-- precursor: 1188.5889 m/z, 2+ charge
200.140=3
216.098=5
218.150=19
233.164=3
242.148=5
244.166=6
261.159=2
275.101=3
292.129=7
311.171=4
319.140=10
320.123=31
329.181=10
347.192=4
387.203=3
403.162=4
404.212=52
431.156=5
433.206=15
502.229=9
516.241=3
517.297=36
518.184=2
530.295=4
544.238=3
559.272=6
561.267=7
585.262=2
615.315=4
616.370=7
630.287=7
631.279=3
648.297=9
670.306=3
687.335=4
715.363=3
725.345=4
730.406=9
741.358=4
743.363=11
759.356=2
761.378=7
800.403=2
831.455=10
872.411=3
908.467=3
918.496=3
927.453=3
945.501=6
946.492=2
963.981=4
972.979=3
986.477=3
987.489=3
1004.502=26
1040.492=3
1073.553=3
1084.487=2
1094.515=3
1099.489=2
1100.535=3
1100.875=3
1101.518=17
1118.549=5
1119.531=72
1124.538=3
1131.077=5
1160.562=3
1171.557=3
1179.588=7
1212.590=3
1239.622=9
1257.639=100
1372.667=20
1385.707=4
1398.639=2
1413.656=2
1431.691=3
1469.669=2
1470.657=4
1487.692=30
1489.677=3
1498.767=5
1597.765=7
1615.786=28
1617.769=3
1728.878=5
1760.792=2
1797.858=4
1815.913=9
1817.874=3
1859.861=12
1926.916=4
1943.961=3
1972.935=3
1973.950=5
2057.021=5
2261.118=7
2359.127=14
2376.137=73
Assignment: NGFIQSLKDDPSQS(fo)TNVLGEAK
How sure: medium
Lower-ranked matches: NGFIQSLKDDPS(fo)QSTNVLGEAK (very low)
The peaks do not settle the modification site.
Measured neutral mass: 2375.163 Da
Identified fragments (best match): 218.150 y2, 347.192 y3, 404.212 y4, 517.297 y5, 616.370 y6, 730.406 y7, 831.455 y8, 946.492 y9, 687.335 y13++, 972.979 y18++, 319.140 b3, 1118.549 b10, 1760.792 b16, 1859.861 b17, 1972.935 b18, 200.140 y2-H2O, 329.181 y3-H2O, 1470.657 y14-H2O, 1926.916 y18-H2O, 963.981 y18-H2O++, 630.287 b6-NH3, 743.363 b7-NH3, 986.477 b9-NH3, 1100.535 b10-H2O, 1101.518 b10-NH3, 1413.656 b13-NH3, 1179.588 precursor-H2O++, 1973.950 b18 iso1

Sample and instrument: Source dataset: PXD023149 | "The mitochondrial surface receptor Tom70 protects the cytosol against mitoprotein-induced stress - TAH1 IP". The sample comes from Saccharomyces cerevisiae. Experimental condition: material: cell lysate; extract: GFP-Trap immunoprecipitate. Proteolytic enzyme: trypsin. For these measurements the instrument was Q Exactive HF. The peak lists were processed by MaxQuant, which moves fragments of known charge to their 1+ m/z.